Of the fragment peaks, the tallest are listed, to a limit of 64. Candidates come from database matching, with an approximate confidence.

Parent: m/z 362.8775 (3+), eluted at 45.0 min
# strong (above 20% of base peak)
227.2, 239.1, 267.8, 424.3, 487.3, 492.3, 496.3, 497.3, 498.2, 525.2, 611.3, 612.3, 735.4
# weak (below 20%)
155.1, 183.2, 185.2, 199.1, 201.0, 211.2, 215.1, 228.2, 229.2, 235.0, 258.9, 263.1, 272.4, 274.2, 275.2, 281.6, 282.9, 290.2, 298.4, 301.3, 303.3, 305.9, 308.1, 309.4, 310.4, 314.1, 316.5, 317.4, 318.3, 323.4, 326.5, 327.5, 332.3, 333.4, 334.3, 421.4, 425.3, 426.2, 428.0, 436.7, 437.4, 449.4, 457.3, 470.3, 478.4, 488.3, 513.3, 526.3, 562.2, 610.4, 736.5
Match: LTHPITGWR[+6.0201] (confidence 0.99)
Modifications: a heavy SILAC label on R9
Precursor error: +2.7 ppm
Backbone bonds with an ion: 6 of 8
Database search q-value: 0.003
From protein: Lysophosphatidylcholine acyltransferase 2 (LPCAT2, Q7L5N7)
Location: 95-103
Protein's organism: Homo sapiens
Peak assignments: 215.1 b2; 263.1 y4++; 281.6 b5++; 332.3 b6++; 334.3 b3-H2O; 424.3 y3; 425.3 y3 M+1; 436.7 y7++; 449.4 b4; 478.4 y8-H2O++; 487.3 y8++; 525.2 y4; 526.3 y4 M+1; 562.2 b5; 735.4 y6; 736.5 y6 M+1

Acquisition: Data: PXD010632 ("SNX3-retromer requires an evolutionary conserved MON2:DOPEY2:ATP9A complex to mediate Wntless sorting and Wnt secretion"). The sample under study is from Homo sapiens. Sample details: strain: RPE-1; material: cell lysate; extract: GFP nanotrap immunoprecipitation; silac channels: GFP (light), GFP-SNX3 (medium), GFP-SNX12 (heavy). Digestion: trypsin. Spectra were acquired by CID fragmentation; the instrument was LTQ Orbitrap Velos. MS2 resolution: low (0.5 m/z tolerance).